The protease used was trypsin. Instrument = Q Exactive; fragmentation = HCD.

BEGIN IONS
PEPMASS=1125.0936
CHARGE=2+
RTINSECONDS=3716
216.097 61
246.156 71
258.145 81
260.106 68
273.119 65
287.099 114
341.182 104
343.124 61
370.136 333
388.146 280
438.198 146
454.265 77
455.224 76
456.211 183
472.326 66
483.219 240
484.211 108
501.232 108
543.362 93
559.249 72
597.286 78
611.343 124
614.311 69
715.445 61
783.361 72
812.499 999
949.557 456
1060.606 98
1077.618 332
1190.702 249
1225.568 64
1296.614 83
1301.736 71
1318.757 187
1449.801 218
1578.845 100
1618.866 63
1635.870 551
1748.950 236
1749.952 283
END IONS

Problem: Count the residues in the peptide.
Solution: 21 amino acid residues.

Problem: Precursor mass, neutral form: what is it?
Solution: Taking the proton mass 1.00728 off the m/z and then multiplying by 2 gives 2248.173 Da.

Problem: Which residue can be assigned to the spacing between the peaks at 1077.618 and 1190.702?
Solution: The spacing comes out at 113.084. That corresponds to leucine or isoleucine (L/I), residue mass 113.084.

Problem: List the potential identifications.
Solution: DGNTLLGEMQIQHPTAALIAR
How sure: 0.99
Lower-ranked matches: none close

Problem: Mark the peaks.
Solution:
- int. NT, 216.10
- y2, 246.16
- int. MQ, 260.11
- int. GNT, 273.12
- b3, 287.10
- int. PTAA, 341.18
- b4-H2O, 370.14
- b4, 388.15
- int. PTAAL, 454.27
- y4, 472.33
- b5-H2O, 483.22
- b5, 501.23
- y5, 543.36
- b6-NH3, 597.29
- b6, 614.31
- y7, 715.45
- y8, 812.50
- y9, 949.56
- y10, 1077.62
- y11, 1190.70
- y12-NH3, 1301.74
- y12, 1318.76
- y13, 1449.80
- y14, 1578.85
- y15, 1635.87
- y16, 1748.95
- y16+i, 1749.95